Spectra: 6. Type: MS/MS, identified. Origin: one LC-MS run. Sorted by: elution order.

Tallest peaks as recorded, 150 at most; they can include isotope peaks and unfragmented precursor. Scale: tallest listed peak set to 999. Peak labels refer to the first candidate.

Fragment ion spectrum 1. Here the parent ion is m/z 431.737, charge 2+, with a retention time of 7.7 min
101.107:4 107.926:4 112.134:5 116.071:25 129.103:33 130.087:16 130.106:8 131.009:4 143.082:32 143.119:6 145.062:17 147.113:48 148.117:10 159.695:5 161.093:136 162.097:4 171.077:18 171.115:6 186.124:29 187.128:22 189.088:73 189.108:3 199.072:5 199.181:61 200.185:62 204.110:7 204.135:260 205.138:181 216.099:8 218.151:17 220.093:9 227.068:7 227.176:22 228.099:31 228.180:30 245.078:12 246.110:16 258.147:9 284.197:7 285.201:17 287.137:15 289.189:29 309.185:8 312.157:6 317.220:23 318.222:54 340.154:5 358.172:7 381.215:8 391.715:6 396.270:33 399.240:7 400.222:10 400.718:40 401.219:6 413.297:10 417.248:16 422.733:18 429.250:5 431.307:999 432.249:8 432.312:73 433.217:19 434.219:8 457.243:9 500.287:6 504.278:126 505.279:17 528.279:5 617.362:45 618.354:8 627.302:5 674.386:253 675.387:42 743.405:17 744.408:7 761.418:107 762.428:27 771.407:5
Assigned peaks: [(147.113, "y1"), (218.151, "y2"), (289.189, "y3"), (417.248, "y4"), (504.278, "y5"), (617.362, "y6"), (309.185, "y6²⁺"), (674.386, "y7"), (761.418, "y8"), (381.215, "y8²⁺"), (189.088, "b2"), (246.110, "b3"), (129.103, "y1-H2O"), (130.087, "y1-NH3"), (399.240, "y4-H2O"), (400.222, "y4-NH3"), (743.405, "y8-H2O"), (171.077, "b2-H2O"), (228.099, "b3-H2O"), (161.093, "a2"), (422.733, "p-H2O²⁺"), (143.082, "internal-AA"), (143.119, "internal-GL-CO"), (145.062, "internal-SG"), (171.115, "internal-GL"), (216.099, "internal-SQ"), (258.147, "internal-SGL"), (287.137, "internal-SQA"), (358.172, "internal-SQAA"), (101.107, "K immonium"), (130.106, "y1-H2O+i"), (148.117, "y1+i"), (162.097, "a2+i"), (505.279, "y5+i"), (675.387, "y7+i"), (744.408, "y8-H2O+i"), (762.428, "y8+i")]
Putative peptide: TSGLSQAAK
Certainty: high
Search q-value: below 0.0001
Order not fixed by the main ion series: none

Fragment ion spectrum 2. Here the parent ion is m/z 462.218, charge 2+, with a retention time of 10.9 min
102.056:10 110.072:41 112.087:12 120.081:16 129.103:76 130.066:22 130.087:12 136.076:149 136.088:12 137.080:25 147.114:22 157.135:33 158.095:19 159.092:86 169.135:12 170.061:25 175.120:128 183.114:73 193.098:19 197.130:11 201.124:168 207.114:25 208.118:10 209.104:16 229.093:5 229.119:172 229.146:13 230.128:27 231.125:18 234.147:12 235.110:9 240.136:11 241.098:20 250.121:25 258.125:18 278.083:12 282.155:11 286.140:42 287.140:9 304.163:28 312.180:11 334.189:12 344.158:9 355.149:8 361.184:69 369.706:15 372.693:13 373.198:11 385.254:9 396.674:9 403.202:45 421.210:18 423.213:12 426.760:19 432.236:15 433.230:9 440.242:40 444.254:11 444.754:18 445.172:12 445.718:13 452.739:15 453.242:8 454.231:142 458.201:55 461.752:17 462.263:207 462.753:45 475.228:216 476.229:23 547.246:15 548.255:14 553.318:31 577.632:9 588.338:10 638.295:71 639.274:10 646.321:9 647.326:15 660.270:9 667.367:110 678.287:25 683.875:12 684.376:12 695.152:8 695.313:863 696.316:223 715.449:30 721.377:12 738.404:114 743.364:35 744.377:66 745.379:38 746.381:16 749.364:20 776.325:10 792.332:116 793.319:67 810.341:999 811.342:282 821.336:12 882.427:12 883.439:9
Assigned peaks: [(175.120, "y1"), (304.163, "y2"), (361.184, "y3"), (475.228, "y4"), (638.295, "y5"), (695.313, "y6"), (810.341, "y7"), (229.119, "b2"), (286.140, "b3"), (158.095, "y1-NH3"), (344.158, "y3-NH3"), (458.201, "y4-NH3"), (678.287, "y6-NH3"), (792.332, "y7-H2O"), (793.319, "y7-NH3"), (201.124, "a2"), (102.056, "E immonium"), (112.087, "R-NH3 immonium"), (136.076, "Y immonium"), (137.080, "Y immonium+i"), (476.229, "y4+i"), (696.316, "y6+i"), (811.342, "y7+i")]
Putative peptide: IDGYNGER
Certainty: high
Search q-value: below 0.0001
Order not fixed by the main ion series: none

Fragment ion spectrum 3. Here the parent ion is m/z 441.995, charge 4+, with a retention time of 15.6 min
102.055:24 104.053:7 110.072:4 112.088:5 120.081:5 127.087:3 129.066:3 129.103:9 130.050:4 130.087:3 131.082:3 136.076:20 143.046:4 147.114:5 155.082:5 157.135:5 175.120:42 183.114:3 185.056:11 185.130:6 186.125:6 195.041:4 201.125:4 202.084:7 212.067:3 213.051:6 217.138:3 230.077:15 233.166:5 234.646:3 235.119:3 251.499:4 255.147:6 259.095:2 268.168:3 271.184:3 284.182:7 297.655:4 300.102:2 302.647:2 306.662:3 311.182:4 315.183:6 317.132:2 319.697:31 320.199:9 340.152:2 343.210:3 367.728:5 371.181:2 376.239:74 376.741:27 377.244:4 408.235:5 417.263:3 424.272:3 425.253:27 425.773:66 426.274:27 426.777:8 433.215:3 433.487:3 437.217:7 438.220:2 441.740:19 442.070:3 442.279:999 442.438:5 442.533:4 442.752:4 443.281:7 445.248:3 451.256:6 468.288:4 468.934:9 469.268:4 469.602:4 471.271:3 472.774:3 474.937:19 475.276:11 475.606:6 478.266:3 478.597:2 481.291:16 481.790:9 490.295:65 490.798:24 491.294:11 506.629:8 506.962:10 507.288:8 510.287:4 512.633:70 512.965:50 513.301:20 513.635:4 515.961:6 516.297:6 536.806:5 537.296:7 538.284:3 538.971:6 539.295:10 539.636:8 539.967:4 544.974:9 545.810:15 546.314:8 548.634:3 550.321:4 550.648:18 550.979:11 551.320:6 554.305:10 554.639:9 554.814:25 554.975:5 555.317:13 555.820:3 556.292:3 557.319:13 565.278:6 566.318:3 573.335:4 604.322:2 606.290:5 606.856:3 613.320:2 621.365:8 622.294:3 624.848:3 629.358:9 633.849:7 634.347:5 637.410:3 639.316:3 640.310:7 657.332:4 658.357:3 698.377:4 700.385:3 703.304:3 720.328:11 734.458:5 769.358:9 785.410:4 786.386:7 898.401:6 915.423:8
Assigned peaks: [(175.120, "y1"), (468.288, "y3"), (234.646, "y3²⁺"), (284.182, "y4²⁺"), (319.697, "y5²⁺"), (376.239, "y6²⁺"), (425.773, "y7²⁺"), (490.295, "y8²⁺"), (554.814, "y9²⁺"), (633.849, "y11²⁺"), (474.937, "y12³⁺"), (512.633, "y13³⁺"), (550.648, "y14³⁺"), (230.077, "b2"), (556.292, "b5"), (657.332, "b6"), (786.386, "b7"), (915.423, "b8"), (451.256, "y3-NH3"), (550.321, "y4-NH3"), (621.365, "y5-NH3"), (311.182, "y5-NH3²⁺"), (734.458, "y6-NH3"), (367.728, "y6-NH3²⁺"), (417.263, "y7-NH3²⁺"), (481.291, "y8-H2O²⁺"), (545.810, "y9-H2O²⁺"), (624.848, "y11-H2O²⁺"), (212.067, "b2-H2O"), (213.051, "b2-NH3"), (538.284, "b5-H2O"), (639.316, "b6-H2O"), (640.310, "b6-NH3"), (769.358, "b7-NH3"), (898.401, "b8-NH3"), (202.084, "a2"), (157.135, "internal-LA-CO"), (185.130, "internal-LA"), (259.095, "internal-EE"), (102.055, "E immonium"), (110.072, "H immonium"), (112.088, "R-NH3 immonium"), (320.199, "y5²⁺+i"), (376.741, "y6²⁺+i"), (377.244, "y6²⁺+2i"), (426.274, "y7²⁺+i"), (426.777, "y7²⁺+2i"), (475.276, "y12³⁺+i"), (481.790, "y8-H2O²⁺+i"), (490.798, "y8²⁺+i"), (512.965, "y13³⁺+i"), (513.301, "y13³⁺+2i"), (513.635, "y13³⁺+3i"), (546.314, "y9-H2O²⁺+i"), (550.979, "y14³⁺+i"), (555.317, "y9²⁺+i"), (555.820, "y9²⁺+2i"), (634.347, "y11²⁺+i")]
Putative peptide: DNLRGTEEVLAVHRR
Certainty: high
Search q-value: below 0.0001
Order not fixed by the main ion series: H13-R14

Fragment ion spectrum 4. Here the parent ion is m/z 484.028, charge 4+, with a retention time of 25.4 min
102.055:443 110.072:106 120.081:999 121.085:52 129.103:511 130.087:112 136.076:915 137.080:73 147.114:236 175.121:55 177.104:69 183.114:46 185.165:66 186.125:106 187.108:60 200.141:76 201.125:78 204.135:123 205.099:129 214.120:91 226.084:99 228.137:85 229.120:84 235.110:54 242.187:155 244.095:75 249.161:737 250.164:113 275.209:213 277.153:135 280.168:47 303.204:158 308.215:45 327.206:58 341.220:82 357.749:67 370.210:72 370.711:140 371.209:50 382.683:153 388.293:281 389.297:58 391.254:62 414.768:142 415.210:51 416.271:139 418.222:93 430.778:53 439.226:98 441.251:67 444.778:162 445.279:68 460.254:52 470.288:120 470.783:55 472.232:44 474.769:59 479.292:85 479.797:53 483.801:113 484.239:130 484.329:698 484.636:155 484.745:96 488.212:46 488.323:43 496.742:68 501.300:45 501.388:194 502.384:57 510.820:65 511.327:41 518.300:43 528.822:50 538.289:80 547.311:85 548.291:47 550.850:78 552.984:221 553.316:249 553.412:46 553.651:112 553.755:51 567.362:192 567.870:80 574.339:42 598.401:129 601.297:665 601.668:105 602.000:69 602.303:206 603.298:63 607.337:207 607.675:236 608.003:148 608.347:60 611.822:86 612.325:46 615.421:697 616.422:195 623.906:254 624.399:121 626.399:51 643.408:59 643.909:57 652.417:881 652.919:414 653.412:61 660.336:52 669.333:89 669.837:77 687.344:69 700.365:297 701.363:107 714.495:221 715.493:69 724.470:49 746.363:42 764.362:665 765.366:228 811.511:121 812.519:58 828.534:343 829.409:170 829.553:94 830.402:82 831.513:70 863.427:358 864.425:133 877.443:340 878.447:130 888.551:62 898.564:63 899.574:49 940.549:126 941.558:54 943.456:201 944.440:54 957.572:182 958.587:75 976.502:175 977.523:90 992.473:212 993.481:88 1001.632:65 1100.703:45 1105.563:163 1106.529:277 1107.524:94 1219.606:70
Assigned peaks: [(147.114, "y1"), (275.209, "y2"), (388.293, "y3"), (615.421, "y5"), (308.215, "y5²⁺"), (714.495, "y6"), (357.749, "y6²⁺"), (828.534, "y7"), (414.768, "y7²⁺"), (957.572, "y8"), (479.292, "y8²⁺"), (528.822, "y9²⁺"), (552.984, "y14³⁺"), (607.337, "y15³⁺"), (277.153, "b2"), (877.443, "b7"), (439.226, "b7²⁺"), (976.502, "b8"), (1105.563, "b9"), (1219.606, "b10"), (129.103, "y1-H2O"), (130.087, "y1-NH3"), (598.401, "y5-NH3"), (811.511, "y7-NH3"), (940.549, "y8-NH3"), (470.288, "y8-H2O²⁺"), (470.783, "y8-NH3²⁺"), (601.297, "b10-H2O²⁺"), (249.161, "a2"), (327.206, "internal-VNI"), (341.220, "internal-NIL"), (488.212, "internal-RDTD"), (102.055, "E immonium"), (136.076, "Y immonium"), (137.080, "Y immonium+i"), (250.164, "a2+i"), (389.297, "y3+i"), (479.797, "y8²⁺+i"), (553.316, "y14³⁺+i"), (553.651, "y14³⁺+2i"), (607.675, "y15³⁺+i"), (616.422, "y5+i"), (715.493, "y6+i"), (812.519, "y7-NH3+i"), (878.447, "b7+i"), (941.558, "y8-NH3+i")]
Putative peptide: LYIRDTDVENVNILKK
Certainty: high
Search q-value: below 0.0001
Order not fixed by the main ion series: I3-D7, N12-I13

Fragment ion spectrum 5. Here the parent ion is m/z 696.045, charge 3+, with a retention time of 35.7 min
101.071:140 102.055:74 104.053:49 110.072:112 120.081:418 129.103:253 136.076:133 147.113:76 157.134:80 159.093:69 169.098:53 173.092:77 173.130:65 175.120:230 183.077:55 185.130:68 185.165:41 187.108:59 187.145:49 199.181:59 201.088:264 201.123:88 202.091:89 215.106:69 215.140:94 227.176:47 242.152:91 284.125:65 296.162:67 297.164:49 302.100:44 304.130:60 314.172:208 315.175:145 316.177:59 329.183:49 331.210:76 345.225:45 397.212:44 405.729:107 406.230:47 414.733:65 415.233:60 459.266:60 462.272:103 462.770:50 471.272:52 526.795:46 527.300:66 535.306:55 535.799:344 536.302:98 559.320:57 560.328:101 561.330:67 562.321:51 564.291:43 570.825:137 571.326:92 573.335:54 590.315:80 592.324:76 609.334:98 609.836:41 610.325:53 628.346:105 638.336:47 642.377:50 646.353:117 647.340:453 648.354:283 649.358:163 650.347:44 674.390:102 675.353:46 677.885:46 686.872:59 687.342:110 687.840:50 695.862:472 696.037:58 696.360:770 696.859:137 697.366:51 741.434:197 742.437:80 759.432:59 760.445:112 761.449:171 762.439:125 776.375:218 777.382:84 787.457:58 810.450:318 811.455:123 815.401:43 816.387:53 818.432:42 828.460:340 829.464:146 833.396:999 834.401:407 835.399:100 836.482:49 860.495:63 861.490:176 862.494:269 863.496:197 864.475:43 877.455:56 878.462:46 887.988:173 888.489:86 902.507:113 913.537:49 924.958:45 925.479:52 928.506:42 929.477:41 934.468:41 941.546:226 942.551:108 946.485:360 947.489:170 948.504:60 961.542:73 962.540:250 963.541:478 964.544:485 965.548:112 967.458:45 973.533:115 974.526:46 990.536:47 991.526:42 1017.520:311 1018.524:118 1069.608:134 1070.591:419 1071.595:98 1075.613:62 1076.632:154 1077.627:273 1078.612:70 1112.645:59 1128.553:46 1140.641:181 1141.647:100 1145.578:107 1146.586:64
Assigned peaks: [(175.120, "y1"), (331.210, "y3"), (459.266, "y4"), (590.315, "y5"), (647.340, "y6"), (776.375, "y7"), (833.396, "y8"), (946.485, "y9"), (1017.520, "y10"), (1145.578, "y11"), (527.300, "b5"), (628.346, "b6"), (741.434, "b7"), (828.460, "b8"), (414.733, "b8²⁺"), (941.546, "b9"), (471.272, "b9²⁺"), (1069.608, "b10"), (535.306, "b10²⁺"), (1140.641, "b11"), (570.825, "b11²⁺"), (1128.553, "y11-NH3"), (564.291, "y11-H2O²⁺"), (810.450, "b8-H2O"), (405.729, "b8-H2O²⁺"), (462.272, "b9-H2O²⁺"), (526.795, "b10-NH3²⁺"), (1112.645, "a11"), (242.152, "internal-ALG"), (314.172, "internal-VDV"), (329.183, "internal-SLQ"), (101.071, "Q immonium"), (102.055, "E immonium"), (104.053, "M immonium"), (406.230, "b8-H2O²⁺+i"), (415.233, "b8²⁺+i"), (462.770, "b9-H2O²⁺+i"), (571.326, "b11²⁺+i"), (742.437, "b7+i"), (777.382, "y7+i"), (811.455, "b8-H2O+i"), (829.464, "b8+i"), (834.401, "y8+i"), (835.399, "y8+2i"), (942.551, "b9+i"), (947.489, "y9+i"), (1018.524, "y10+i"), (1141.647, "b11+i"), (1146.586, "y11+i")]
Putative peptide: GRVDVTLSLQALGEGMQGVR
Certainty: high
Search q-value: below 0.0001
Order not fixed by the main ion series: G1-V5, G18-V19

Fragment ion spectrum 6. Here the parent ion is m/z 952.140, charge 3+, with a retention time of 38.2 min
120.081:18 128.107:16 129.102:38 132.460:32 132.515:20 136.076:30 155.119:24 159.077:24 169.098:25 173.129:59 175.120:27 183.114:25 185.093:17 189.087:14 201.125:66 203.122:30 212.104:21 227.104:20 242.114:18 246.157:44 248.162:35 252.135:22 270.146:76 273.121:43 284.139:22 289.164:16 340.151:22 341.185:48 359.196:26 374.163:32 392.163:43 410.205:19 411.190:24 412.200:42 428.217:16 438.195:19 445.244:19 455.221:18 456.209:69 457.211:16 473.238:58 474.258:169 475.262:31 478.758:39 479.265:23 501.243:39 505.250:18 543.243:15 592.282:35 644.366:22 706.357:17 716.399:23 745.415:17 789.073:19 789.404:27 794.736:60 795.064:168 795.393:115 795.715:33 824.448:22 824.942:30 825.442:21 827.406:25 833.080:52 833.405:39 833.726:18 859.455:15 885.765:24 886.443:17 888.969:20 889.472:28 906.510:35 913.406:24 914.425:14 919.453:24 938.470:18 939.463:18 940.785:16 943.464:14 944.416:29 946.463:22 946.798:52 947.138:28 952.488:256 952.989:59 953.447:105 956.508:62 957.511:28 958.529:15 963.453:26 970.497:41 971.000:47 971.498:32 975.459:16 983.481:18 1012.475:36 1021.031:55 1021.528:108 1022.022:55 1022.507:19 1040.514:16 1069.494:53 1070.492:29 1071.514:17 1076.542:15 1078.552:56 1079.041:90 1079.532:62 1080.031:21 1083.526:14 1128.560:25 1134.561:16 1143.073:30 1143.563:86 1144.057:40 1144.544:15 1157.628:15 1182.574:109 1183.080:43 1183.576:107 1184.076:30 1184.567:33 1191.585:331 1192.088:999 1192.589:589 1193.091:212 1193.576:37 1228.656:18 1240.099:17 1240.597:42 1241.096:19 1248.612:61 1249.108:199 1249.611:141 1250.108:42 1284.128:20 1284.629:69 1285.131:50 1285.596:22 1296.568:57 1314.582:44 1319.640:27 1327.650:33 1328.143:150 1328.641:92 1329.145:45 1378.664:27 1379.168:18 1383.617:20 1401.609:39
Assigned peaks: [(175.120, "y1"), (246.157, "y2"), (716.399, "y6"), (824.448, "y14²⁺"), (888.969, "y15²⁺"), (970.497, "y16²⁺"), (1021.031, "y17²⁺"), (1078.552, "y18²⁺"), (1143.073, "y19²⁺"), (1191.585, "y20²⁺"), (1248.612, "y21²⁺"), (1284.128, "y22²⁺"), (1327.650, "y23²⁺"), (201.125, "b2"), (359.196, "b4"), (473.238, "b5"), (1240.597, "b22²⁺"), (1134.561, "y19-NH3²⁺"), (1182.574, "y20-H2O²⁺"), (1240.099, "y21-NH3²⁺"), (183.114, "b2-H2O"), (270.146, "b3-H2O"), (341.185, "b4-H2O"), (455.221, "b5-H2O"), (456.209, "b5-NH3"), (173.129, "a2"), (445.244, "a5"), (946.463, "p-NH3³⁺"), (273.121, "internal-SAN"), (136.076, "Y immonium"), (457.211, "b5-NH3+i"), (889.472, "y15²⁺+i"), (946.798, "p-NH3³⁺+i"), (947.138, "p-NH3³⁺+2i"), (971.000, "y16²⁺+i"), (971.498, "y16²⁺+2i"), (1021.528, "y17²⁺+i"), (1022.022, "y17²⁺+2i"), (1183.080, "y20-H2O²⁺+i"), (1183.576, "y20-H2O²⁺+2i"), (1184.076, "y20-H2O²⁺+3i"), (1241.096, "b22²⁺+i")]
Putative peptide: VTSANPEDTYEALQKYGRDLVEEAR
Certainty: high
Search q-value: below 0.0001
Order not fixed by the main ion series: V1-T2, A12-D19, L20-E22

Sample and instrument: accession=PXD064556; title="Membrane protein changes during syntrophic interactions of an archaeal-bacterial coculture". The study covers Nitratidesulfovibrio vulgaris str. Hildenborough and Methanococcus maripaludis S2. The sample: material: whole cells; medium: CCMA medium, anaerobic, 37 °C; time: stationary phase. Proteolysis: trypsin. MS instrument: Orbitrap Exploris 480 | fragmentation: HCD.